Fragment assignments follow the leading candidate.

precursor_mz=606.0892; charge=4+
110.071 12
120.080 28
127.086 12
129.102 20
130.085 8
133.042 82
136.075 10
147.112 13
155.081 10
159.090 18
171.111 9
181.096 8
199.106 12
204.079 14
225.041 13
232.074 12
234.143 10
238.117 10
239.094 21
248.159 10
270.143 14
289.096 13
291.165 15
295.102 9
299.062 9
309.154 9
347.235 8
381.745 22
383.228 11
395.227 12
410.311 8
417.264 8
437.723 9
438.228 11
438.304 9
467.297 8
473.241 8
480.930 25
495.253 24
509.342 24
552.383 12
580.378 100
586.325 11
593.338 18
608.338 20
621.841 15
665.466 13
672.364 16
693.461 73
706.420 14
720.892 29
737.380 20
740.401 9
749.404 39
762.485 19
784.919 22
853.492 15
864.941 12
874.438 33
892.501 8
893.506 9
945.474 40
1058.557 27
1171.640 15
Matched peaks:
580.378  b6
133.042  imm(C(cam))
693.461  b7
945.474  y9
749.404  y15 2+
874.438  y8
720.892  y14 2+
120.080  imm(F)
1058.557  y10
480.930  y14 3+
495.253  y5
509.342  b5
784.919  y16 2+
129.102  y1-H2O
737.380  y7
608.338  y6
672.364  y13 2+
291.165  y3
621.841  y12 2+
853.492  b8
1171.640  y11
270.143  PTA internal
204.079  C[Carbamidomethyl]A-CO internal
665.466  a7
147.112  y1
289.096  C[Carbamidomethyl]AG internal
199.106  PT internal
232.074  C[Carbamidomethyl]A internal
110.071  imm(H)
864.941  y17 2+
127.086  GP-CO internal
552.383  a6
438.228  y4
586.325  y11 2+
383.228  PTAL internal
234.143  y2
155.081  GP internal
437.723  y8 2+
740.401  y15-H2O 2+
438.304  b4
171.111  GL internal
130.085  y1-NH3
347.235  b7 2+
473.241  y9 2+
181.096  PT-H2O internal
410.311  a4
Proposed peptides:
#1 [Delta:H(2)C(2)]-KGLIAAIC[Carbamidomethyl]AGPTALLAHEIGFGSK | 70%

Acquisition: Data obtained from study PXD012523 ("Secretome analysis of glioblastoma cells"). Origin (species): Homo sapiens. Recorded for this sample: strain: LN308 glioblastoma cell line; material: conditioned medium (secretome); medium: serum-free DMEM; extract: ethanol-precipitated proteins, tryptic digest. Enzyme used for proteolysis: trypsin. Note that the data were acquired on Q Exactive with HCD fragmentation.